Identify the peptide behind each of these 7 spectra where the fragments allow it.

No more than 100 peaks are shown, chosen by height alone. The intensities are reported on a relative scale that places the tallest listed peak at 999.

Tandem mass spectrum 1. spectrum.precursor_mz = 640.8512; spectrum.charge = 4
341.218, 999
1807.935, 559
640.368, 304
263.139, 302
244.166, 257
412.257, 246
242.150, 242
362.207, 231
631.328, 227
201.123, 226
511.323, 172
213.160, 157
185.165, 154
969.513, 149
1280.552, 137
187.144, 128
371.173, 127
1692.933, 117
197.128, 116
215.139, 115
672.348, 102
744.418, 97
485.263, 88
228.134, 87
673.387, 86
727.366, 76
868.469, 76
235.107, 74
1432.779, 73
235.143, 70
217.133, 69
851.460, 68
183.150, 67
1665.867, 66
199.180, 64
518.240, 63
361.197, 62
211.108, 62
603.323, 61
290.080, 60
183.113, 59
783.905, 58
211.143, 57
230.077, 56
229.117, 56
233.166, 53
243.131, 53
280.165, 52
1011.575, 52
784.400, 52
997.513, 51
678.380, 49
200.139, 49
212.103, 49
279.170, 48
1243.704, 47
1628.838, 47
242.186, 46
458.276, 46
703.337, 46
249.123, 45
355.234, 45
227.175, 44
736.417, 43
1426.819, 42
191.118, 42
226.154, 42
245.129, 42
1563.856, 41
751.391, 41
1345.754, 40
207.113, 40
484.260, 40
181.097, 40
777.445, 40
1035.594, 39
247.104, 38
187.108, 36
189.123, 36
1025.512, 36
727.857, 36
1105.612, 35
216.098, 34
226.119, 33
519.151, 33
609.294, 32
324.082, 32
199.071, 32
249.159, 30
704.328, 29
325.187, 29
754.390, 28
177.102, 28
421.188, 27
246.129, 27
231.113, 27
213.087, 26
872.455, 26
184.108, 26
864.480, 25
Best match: AAVLWE[+57.0215]LHKPFTIEDIEVAPPK
Probability: 35%
Alternatives: AAVLWELH[+57.0215]KPFTIEDIEVAPPK (confidence 35%); none of these (confidence 30%)
Same sequence; the site is what is uncertain.
Peak annotations, taking the likeliest candidate:
y2 244.166
y3 341.218
y4 412.257
y5 511.323
y8 868.469
y9 997.513
b3 242.150
b4 355.234
b6 727.366
b9 1105.612
b12+++ 484.260
b13 1563.856
b14 1692.933
b15 1807.935
b15+++ 603.323
y2-H2O 226.154
y7-NH3 736.417
y8-NH3 851.460
b12-H2O 1432.779
int(FTI) 362.207

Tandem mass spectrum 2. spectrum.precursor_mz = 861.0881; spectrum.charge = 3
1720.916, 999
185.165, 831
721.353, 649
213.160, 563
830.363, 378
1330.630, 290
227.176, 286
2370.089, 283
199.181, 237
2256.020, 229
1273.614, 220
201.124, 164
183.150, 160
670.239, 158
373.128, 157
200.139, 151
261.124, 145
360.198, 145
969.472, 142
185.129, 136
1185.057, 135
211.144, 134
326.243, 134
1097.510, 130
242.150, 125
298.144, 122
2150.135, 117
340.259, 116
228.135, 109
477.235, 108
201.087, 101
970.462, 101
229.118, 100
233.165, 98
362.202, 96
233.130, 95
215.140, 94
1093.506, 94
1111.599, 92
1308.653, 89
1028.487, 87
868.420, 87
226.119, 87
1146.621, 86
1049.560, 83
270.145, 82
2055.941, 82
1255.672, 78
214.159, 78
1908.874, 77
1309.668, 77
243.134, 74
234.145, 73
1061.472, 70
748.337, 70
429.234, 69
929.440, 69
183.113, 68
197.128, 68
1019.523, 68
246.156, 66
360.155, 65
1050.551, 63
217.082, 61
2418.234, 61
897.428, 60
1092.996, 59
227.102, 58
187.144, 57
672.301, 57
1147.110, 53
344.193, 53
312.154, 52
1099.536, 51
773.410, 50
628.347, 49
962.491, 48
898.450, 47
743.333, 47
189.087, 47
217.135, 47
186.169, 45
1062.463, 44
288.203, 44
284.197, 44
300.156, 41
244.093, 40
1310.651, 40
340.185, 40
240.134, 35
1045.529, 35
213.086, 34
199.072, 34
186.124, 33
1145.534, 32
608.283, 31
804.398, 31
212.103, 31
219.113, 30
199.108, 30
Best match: no confident match

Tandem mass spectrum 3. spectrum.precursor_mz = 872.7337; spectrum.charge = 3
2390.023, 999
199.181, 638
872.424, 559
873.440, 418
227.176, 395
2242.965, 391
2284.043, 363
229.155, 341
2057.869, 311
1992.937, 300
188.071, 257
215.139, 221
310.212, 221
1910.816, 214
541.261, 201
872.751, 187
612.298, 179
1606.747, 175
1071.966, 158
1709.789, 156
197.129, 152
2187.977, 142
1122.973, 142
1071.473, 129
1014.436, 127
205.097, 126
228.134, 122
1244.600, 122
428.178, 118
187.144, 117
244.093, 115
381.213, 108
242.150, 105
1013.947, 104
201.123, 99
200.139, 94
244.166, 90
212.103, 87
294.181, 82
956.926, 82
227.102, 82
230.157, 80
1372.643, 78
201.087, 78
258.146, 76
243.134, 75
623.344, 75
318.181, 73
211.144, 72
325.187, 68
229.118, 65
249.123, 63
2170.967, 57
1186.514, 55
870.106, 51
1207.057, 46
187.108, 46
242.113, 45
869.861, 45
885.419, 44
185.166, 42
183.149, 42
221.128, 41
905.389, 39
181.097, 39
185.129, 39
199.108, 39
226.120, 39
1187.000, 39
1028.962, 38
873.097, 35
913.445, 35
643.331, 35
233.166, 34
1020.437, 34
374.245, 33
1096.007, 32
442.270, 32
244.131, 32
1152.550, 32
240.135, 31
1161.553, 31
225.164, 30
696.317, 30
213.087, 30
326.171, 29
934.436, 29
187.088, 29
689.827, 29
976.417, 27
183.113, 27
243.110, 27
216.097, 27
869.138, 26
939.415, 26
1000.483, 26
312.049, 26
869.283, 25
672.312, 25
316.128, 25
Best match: LLFTDDSDSENLPFRPEGLDQW + a sodium ion in place of a proton (+21.982 Da) (site open)
Probability: 40%
Alternatives: none of these (confidence 60%)
Peak annotations:
y1 205.097
y8 1000.483
y10 1244.600
y14 1709.789
y17++ 1013.947
y19 2242.965
y20 2390.023
b2 227.176
b3 374.245
b20 2284.043
y1-H2O 187.088
y2-NH3 316.128
y20-H2O++ 1186.514
y20-NH3++ 1187.000
b9-H2O 976.417
a2 199.181
int(NLP) 325.187

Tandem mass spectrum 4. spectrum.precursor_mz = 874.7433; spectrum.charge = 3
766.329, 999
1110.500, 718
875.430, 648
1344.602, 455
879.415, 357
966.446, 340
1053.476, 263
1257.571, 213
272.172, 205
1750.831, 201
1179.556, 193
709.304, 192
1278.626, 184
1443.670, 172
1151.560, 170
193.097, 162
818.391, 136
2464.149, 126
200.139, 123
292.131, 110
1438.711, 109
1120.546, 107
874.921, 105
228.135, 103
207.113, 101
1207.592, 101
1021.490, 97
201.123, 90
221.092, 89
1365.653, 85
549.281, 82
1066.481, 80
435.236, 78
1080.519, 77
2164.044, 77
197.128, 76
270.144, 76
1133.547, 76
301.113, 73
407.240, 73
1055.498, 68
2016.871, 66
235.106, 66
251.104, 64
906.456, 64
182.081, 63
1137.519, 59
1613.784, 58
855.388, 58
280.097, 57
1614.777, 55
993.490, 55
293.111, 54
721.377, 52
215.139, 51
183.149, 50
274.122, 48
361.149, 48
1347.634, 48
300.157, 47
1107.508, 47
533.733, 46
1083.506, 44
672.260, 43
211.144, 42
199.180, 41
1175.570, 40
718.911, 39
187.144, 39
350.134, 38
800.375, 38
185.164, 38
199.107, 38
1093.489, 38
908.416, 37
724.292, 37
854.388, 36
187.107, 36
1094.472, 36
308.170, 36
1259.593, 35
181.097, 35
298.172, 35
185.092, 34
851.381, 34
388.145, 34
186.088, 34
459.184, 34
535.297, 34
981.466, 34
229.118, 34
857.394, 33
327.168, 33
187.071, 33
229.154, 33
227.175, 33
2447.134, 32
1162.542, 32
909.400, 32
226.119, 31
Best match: ASN[+0.9840]GQWQVHGIVSFGSSLGC[+57.0215]NYPR
Probability: 75%
Alternatives: ASNGQ[+0.9840]WQVHGIVSFGSSLGC[+57.0215]NYPR (confidence 20%)
Same sequence; the site is what is uncertain.
Peak annotations, taking the likeliest candidate:
y2 272.172
y3 435.236
y4 549.281
y5 709.304
y6 766.329
y7 879.415
y8 966.446
y9 1053.476
y10 1110.500
y11 1257.571
y12 1344.602
y13 1443.670
y15 1613.784
y16 1750.831
y19 2164.044
y22 2464.149
b5 459.184
b10 1066.481
b11 1179.556
b12 1278.626
b13 1365.653
y22-NH3 2447.134
b8-H2O 854.388
b13-H2O 1347.634
a11 1151.560
int(GQ) 186.088
int(VS) 187.107
int(QV-CO) 200.139
int(SL) 201.123
int(SF-CO) 207.113
int(QV) 228.135
int(SF) 235.106
int(SFG) 292.131
int(N[+0.9840]GQ) 301.113
int(HGI) 308.170
int(SN[+0.9840]GQ) 388.145
int(VHGI) 407.240
y15 isotope 1614.777

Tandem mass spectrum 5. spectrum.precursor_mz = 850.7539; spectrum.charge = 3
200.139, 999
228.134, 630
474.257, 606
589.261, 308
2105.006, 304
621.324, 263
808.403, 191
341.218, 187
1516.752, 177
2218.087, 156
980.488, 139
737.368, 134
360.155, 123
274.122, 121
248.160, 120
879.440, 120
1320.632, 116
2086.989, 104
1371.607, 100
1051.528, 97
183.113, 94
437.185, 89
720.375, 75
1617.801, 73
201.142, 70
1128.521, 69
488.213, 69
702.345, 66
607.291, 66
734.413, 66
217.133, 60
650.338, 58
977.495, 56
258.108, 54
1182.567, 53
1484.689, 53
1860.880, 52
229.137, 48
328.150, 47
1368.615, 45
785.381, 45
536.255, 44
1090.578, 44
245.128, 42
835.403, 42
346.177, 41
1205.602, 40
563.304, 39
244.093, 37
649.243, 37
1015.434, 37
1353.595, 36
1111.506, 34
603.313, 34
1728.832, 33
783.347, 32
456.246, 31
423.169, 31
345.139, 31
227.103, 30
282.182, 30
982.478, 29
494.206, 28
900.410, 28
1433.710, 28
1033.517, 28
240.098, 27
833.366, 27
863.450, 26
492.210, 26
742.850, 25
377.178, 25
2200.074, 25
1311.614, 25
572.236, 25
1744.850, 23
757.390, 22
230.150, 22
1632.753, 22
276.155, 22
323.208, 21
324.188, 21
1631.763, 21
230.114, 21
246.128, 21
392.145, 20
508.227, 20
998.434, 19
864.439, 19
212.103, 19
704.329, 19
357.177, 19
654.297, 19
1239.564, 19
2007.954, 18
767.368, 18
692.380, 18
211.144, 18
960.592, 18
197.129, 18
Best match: unidentified

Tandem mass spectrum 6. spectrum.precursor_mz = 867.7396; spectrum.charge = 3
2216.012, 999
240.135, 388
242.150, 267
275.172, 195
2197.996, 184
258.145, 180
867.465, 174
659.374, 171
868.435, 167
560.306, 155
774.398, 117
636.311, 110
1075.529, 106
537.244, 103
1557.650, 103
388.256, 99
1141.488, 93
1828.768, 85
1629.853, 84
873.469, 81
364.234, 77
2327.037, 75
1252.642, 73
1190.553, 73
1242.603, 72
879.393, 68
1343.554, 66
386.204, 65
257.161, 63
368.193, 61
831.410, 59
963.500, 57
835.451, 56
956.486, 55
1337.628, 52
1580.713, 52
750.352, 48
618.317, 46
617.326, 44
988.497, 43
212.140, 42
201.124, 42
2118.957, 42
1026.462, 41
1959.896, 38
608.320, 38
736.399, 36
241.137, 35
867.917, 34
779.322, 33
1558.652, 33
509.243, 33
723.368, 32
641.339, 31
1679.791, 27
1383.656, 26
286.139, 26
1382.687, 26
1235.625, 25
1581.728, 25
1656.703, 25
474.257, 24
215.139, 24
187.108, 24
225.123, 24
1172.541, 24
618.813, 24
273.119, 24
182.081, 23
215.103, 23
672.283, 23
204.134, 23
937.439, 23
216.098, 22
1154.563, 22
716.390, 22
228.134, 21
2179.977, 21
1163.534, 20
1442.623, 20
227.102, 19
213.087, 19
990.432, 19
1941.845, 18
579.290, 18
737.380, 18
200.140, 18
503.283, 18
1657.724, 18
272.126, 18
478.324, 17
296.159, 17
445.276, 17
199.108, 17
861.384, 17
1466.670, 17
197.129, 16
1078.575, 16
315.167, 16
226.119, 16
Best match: GSLQPGTSH[+57.0215]VNEFDSDVDVGDLQK
Probability: 85%
Alternatives: none of these (confidence 15%)
Peak annotations:
y2 275.172
y3 388.256
y4 503.283
y5 560.306
y6 659.374
y7 774.398
y8 873.469
y9 988.497
y10 1075.529
y11 1190.553
y12 1337.628
y13 1466.670
y14 1580.713
y15 1679.791
y16++ 937.439
y19 2118.957
y20 2216.012
y21++ 1172.541
b3 258.145
b4 386.204
b22 2327.037
y2-H2O 257.161
y20-H2O 2197.996
y21-H2O++ 1163.534
b3-H2O 240.135
b4-H2O 368.193
int(DV-CO) 187.108
int(SL) 201.124
int(DV) 215.103
int(QP) 226.119
int(LQ) 242.150
int(DVG) 272.126
int(GDL) 286.139
int(H[+57.0215]VNE) 537.244
int(PGTSH[+57.0215]V) 636.311
b3-H2O isotope 241.137
y14 isotope 1581.728

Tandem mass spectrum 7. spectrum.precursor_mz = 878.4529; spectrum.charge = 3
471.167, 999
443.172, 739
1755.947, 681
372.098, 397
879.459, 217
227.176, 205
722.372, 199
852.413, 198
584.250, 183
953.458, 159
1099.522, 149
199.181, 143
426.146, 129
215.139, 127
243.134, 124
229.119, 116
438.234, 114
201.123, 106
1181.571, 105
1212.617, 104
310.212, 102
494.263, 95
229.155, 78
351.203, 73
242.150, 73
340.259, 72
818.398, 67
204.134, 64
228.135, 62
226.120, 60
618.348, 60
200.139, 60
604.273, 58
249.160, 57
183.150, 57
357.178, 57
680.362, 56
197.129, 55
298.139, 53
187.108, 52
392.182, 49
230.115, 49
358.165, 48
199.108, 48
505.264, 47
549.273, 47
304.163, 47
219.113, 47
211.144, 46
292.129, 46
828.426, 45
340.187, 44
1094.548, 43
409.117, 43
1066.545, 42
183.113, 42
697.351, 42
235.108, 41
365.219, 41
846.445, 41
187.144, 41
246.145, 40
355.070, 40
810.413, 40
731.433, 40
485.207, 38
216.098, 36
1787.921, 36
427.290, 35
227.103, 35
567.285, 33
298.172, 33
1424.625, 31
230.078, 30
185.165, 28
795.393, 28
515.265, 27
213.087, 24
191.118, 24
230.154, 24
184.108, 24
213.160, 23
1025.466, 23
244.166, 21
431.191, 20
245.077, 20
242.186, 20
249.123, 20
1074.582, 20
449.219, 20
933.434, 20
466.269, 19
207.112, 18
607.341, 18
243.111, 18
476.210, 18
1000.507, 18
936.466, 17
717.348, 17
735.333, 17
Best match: unidentified

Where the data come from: Species: Mus musculus. The proteins underwent trypsin digestion. Instrument used: timsTOF. Fragments with a clear isotope pattern were recalculated as singly charged ions.